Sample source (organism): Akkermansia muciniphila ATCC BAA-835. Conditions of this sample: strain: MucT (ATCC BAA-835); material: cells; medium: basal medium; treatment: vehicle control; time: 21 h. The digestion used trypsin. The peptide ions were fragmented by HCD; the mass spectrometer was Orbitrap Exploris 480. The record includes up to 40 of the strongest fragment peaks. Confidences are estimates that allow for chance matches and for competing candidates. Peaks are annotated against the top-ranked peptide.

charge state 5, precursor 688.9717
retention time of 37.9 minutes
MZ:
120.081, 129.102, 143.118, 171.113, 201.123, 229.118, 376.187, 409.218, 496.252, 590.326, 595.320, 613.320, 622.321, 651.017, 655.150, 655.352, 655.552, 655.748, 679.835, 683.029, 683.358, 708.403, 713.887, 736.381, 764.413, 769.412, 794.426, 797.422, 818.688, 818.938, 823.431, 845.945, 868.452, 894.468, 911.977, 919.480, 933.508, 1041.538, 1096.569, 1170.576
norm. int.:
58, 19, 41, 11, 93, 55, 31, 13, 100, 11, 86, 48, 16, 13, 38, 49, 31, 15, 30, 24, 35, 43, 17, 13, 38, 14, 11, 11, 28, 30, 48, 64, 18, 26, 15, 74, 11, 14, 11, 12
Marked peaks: y6 at 590.326, b2 +GI at 171.113, b6-H2O at 595.320, b7-H2O at 708.403, a2 at 143.118
Proposed sequence: GIPTMILVDKDGKPIQSSQNMEQLVKAIGSSR (confidence 60%)
Neutral mass: 3439.822 Da
Likely interfering peptide: DLFYTKKEFADLVSYAR/3 at m/z 689.36, with b2 at 229.118, b3 at 376.187, y3 at 409.218, y4 at 496.252, y7 at 823.431, y8 at 894.468, y9 at 1041.538, y10 at 1170.576